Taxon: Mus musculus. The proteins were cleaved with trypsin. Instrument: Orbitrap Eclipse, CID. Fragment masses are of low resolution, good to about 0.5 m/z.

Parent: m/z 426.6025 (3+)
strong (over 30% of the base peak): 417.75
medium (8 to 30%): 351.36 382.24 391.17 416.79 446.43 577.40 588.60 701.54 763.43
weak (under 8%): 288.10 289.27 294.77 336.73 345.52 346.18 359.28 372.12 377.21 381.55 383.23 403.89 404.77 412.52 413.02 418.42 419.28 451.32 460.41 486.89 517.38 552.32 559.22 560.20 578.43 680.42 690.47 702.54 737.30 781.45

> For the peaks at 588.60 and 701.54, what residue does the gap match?
The gap equals 112.94 and corresponds to leucine or isoleucine (L/I), which has a residue mass of 113.08.

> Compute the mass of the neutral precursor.
The m/z less the proton mass (1.00728), all multiplied by 3, is 1276.786 Da.

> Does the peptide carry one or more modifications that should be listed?
Affirmative: a TMTpro tag on the N-terminus.

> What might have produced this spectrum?
[TMTpro]-LVALMSAIR (0.99)

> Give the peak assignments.
288.10 [y2] | 289.27 [y5²⁺] | 351.36 [b4²⁺] | 359.28 [y3] | 416.79 [b5²⁺] | 418.42 [b1] | 446.43 [y4] | 460.41 [b6²⁺] | 486.89 [b7-H2O²⁺] | 517.38 [b2] | 577.40 [y5] | 578.43 [y5 isotope] | 588.60 [b3] | 701.54 [b4] | 702.54 [b4 isotope]

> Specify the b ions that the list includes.
b1, b2, b3, b4, b5 and b6.

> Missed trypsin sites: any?
Missed cleavages: none.